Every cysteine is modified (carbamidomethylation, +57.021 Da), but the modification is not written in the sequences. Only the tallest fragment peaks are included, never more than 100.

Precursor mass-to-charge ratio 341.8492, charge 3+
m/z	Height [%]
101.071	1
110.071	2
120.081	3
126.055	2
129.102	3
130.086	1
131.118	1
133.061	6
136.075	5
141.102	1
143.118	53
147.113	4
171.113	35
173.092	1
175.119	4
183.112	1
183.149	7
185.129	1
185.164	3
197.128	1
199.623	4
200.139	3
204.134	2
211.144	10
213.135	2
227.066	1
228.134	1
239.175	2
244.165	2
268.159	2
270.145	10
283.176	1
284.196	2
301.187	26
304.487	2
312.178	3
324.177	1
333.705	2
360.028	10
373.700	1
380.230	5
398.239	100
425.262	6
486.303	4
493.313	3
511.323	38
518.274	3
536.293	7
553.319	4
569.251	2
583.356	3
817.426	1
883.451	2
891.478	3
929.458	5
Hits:
* DQNLQLHR (90%)
Modified residues: none
Monoisotopic mass: 1022.5257 Da
Precursor mass error: +0.0 ppm
Share of listed intensity explained: 9%
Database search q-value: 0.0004
Ion assignments: 175.119 y1; 312.178 y2; 425.262 y3; 213.135 y3^2; 553.319 y4; 333.705 y5^2; 536.293 y4-NH3; 891.478 y7-NH3; 227.066 b2-NH3; 101.071 Q immonium; 110.071 H immonium

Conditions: organism=Nicotiana benthamiana. Recorded for this sample: material: leaf nuclear fractions and isolated Cajal bodies; extract: fluorescence-activated sorted nuclei and particles, crosslink reversed; method: label-free, Orbitrap Exploris 480, top20 HCD; pooled peak list. Cleavage enzyme: trypsin. Charge deconvolution was applied to those fragments whose charge was readable.